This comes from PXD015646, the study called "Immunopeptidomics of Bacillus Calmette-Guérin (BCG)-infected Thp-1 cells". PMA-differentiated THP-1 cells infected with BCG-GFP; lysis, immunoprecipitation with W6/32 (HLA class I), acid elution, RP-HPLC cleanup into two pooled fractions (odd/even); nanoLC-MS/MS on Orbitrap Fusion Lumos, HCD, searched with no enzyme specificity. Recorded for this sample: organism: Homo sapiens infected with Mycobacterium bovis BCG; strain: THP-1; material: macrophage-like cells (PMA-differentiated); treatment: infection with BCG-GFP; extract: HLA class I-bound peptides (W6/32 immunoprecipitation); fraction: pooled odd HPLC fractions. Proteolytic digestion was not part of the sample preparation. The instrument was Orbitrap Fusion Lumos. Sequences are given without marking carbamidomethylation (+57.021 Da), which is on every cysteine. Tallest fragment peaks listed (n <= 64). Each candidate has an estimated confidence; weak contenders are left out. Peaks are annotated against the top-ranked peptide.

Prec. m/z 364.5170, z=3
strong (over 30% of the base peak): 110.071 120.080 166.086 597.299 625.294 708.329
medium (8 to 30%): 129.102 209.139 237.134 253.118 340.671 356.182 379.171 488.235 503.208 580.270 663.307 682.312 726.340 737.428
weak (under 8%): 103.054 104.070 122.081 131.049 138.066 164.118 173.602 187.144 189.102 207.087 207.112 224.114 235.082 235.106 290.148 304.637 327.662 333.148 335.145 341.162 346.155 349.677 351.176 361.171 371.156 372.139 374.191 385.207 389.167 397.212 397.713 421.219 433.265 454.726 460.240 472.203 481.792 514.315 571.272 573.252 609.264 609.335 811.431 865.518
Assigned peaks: Imm-H (110.071) | Imm-F (120.080) | y1 (166.086) | a2 (209.139) | y2-18 (235.106) | b2 (237.134) | y2 (253.118) | b5-17(2+) (304.637) | int. VHN (351.176) | b3-18 (356.182) | b3 (374.191) | int. HNH (389.167) | b8-18(2+) (454.726) | a4 (460.240) | b4 (488.235) | a5 (597.299) | b5 (625.294) | b6-18 (708.329) | b6 (726.340)
Leading candidate: HVHNHTLSF [very strong, 99%]
Modifications: none
Error: -1.5 ppm
Matched intensity: 69%
Backbone bonds with an ion: 7 of 8
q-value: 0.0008
Protein match: Phosphatidylinositide phosphatase SAC2 (INPP5F, Q9Y2H2)
Residues: 315-323
Measured neutral mass: 1090.529 Da